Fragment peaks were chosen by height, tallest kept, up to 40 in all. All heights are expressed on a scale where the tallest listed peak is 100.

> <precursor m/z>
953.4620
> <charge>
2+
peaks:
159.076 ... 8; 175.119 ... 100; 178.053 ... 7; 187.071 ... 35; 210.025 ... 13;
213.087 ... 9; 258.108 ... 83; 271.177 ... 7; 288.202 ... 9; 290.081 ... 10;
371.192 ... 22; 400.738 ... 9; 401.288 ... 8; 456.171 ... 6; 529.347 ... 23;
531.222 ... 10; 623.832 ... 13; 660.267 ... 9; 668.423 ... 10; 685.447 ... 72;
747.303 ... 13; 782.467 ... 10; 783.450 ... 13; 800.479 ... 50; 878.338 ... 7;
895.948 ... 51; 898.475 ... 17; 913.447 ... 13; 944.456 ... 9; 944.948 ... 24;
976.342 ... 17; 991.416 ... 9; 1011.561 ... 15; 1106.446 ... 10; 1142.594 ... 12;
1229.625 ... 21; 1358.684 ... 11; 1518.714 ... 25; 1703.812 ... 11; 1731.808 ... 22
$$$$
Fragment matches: 159.076 (a2); 175.119 (y1); 187.071 (b2); 258.108 (b3); 271.177 (y2-NH3); 288.202 (y2); 290.081 (C[Carbamidomethyl]E internal); 371.192 (b4); 401.288 (y3); 529.347 (y4); 531.222 (b5); 623.832 (y10²⁺); 660.267 (b6); 668.423 (y5-NH3); 685.447 (y5); 782.467 (y6-H2O); 783.450 (y6-NH3); 800.479 (y6); 878.338 (b8); 895.948 (y15²⁺); 898.475 (y7-NH3); 944.456 (precursor-H2O²⁺); 944.948 (precursor-NH3²⁺); 991.416 (b9); 1011.561 (y8-NH3); 1106.446 (b10); 1229.625 (y10-NH3); 1358.684 (y11-NH3); 1518.714 (y12-NH3); 1703.812 (a15); 1731.808 (b15)
Sequence: DAALC[Carbamidomethyl]EAM[Oxidation]LDDRQLLR, probability 99%
Modified residues: carbamidomethylation on C5 and oxidation on M8
Chemical formula: C77H132N24O28S2
Order taken from the database: A7-M8

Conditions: Species listed for the study: Leishmania tarentolae and Trypanosoma cruzi cruzi. Proteins precipitated in cold ammonium acetate/methanol, digested with trypsin, analysed by nanoLC-MS/MS on a Q Exactive Plus with EASY-nanoLC 1000, label-free.